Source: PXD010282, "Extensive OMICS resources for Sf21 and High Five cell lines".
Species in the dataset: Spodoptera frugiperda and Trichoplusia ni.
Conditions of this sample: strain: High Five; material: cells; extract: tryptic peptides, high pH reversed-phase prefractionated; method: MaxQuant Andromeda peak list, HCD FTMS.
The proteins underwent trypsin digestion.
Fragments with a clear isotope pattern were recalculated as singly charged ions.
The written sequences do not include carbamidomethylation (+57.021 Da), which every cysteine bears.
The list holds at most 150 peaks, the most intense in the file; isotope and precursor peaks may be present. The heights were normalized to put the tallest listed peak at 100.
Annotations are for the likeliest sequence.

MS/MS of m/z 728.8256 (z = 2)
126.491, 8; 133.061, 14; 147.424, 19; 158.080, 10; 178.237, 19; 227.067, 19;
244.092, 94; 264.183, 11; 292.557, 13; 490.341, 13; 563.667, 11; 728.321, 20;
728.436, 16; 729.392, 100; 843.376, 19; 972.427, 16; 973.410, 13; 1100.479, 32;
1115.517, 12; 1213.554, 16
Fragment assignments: b2-NH3 (227.067), b2 (244.092), y7 (843.376), y8 (972.427), y9 (1100.479), y10 (1213.554)
Putative peptide: DQIQETSSEYEK
Certainty: 0.90
PTMs: none; Formula: C60H93N15O27; Calculated mass: 1455.6365 Da; Error: +0.1 ppm; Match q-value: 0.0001; Neutral mass: 1455.637 Da; Residues the ladder does not order: D1-Q2, T6-K12